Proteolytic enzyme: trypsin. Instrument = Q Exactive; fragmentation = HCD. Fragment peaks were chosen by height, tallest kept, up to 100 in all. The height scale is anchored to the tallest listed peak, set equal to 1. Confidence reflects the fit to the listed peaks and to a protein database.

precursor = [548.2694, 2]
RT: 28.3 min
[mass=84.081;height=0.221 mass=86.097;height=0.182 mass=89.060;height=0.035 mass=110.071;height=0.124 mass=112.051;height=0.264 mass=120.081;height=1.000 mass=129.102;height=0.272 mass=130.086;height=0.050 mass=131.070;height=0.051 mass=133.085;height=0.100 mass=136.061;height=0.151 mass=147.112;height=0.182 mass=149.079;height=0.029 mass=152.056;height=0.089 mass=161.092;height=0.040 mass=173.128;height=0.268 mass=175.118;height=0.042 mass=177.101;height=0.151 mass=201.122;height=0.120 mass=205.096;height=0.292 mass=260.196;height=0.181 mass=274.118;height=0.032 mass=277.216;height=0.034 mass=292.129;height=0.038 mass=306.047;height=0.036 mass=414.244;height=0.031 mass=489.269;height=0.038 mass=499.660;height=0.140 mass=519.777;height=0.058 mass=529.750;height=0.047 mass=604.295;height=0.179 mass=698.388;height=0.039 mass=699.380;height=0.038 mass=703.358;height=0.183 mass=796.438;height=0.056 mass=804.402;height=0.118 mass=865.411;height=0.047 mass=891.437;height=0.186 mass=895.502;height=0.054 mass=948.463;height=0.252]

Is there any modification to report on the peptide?
No, none to report.

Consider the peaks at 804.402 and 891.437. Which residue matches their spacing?
Taking the difference yields 87.035, in agreement with serine (S), residue mass 87.032.

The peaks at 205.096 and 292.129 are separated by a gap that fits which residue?
The residue matching the gap of 87.033 is serine (S), residue mass 87.032.

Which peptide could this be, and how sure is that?
1) FGSTVDNDLK 0.99

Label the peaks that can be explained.
mz,ion
84.08,imm. K-NH3
86.10,imm. L/I
120.08,imm. F
129.10,y1-H2O
130.09,y1-NH3
147.11,y1
173.13,internal-TV-CO
177.10,a2
201.12,internal-TV
205.10,b2
260.20,y2
274.12,b3-H2O
292.13,b3
489.27,y4
604.30,y5
703.36,y6
804.40,y7
891.44,y8
948.46,y9

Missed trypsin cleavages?
Count: 0.